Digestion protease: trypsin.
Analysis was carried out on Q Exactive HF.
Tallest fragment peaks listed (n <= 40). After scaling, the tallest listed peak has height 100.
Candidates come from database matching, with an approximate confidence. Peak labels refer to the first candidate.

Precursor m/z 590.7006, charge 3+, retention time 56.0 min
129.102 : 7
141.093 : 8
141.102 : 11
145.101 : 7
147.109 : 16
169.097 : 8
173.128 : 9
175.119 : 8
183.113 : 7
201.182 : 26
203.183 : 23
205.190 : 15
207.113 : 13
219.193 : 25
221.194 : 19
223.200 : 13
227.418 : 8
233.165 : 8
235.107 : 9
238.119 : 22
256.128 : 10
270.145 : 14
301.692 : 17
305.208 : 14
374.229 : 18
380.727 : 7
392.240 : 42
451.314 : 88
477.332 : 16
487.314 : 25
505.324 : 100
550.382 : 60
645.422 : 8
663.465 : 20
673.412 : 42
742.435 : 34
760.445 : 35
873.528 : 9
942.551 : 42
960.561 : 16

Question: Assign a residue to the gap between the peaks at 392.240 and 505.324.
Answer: Gap of 113.084 observed, consistent with residue mass 113.084 for leucine or isoleucine (L/I).

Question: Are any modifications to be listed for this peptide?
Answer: Yes, an iTRAQ 8-plex tag on the N-terminus and an iTRAQ 8-plex tag on K11.

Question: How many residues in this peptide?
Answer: 11 amino acid residues.

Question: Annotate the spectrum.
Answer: 451.314 [y1], 550.382 [y2], 663.465 [y3], 392.240 [b1], 505.324 [b2], 673.412 [b4], 760.445 [b5], 873.528 [b6], 960.561 [b7], 487.314 [b2-H2O], 742.435 [b5-H2O], 942.551 [b7-H2O], 477.332 [a2], 645.422 [a4], 141.102 [int PA-CO], 169.097 [int PA], 207.113 [int SF-CO], 235.107 [int SF], 238.119 [int PAS-H2O], 256.128 [int PAS], 305.208 [tag ion]

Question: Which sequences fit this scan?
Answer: (itraq8)-SLPASLSFLVK(itraq8)
Confidence: 0.99

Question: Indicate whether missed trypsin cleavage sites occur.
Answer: There are none.

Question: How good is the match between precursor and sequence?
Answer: The theoretical value, m/z 590.7044, yields a relative error of -6.4 ppm.

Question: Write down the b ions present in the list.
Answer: b1, b2, b4, b5, b6 and b7.

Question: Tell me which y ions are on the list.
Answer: y1, y2 and y3.